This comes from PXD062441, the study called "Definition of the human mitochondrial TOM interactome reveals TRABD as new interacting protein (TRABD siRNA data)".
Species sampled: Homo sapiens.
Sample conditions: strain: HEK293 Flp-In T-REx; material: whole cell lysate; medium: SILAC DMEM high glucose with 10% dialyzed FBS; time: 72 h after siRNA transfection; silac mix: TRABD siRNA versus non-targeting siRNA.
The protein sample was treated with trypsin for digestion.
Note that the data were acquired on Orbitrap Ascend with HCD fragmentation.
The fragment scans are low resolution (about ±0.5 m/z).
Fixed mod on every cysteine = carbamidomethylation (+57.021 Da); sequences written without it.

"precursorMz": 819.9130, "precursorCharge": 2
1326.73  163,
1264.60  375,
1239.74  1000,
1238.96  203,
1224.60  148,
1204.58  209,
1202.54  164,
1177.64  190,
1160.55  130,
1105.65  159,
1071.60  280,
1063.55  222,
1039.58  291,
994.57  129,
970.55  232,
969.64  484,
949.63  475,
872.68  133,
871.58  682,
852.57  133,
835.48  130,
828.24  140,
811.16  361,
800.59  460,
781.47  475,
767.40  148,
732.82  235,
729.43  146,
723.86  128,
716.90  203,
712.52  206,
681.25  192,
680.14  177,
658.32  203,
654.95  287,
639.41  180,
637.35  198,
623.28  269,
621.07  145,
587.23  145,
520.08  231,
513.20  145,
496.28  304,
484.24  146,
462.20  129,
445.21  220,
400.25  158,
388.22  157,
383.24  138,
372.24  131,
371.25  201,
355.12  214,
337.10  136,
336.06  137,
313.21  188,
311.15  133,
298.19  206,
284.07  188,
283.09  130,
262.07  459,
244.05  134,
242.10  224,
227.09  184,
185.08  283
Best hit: FNISNGGPAPEAITDK(+8.01)
Conf.: confident
Elemental formula: C65[13C]6H111N17[15N]2O25 | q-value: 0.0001 | Source protein: Phosphoglucomutase-1 (PGM1, P36871)
Annotation: 781.47 y(7); 949.63 y(9); 262.07 b(2); 1264.60 y(13); 811.16 prec-H2O 2+; 1063.55 y(11); 445.21 b(4)-NH3; 371.25 y(3); 1177.64 y(12); 484.24 y(4); 244.05 b(2)-H2O; 852.57 y(8); 835.48 y(8)-NH3; 1160.55 y(12)-NH3; 462.20 b(4)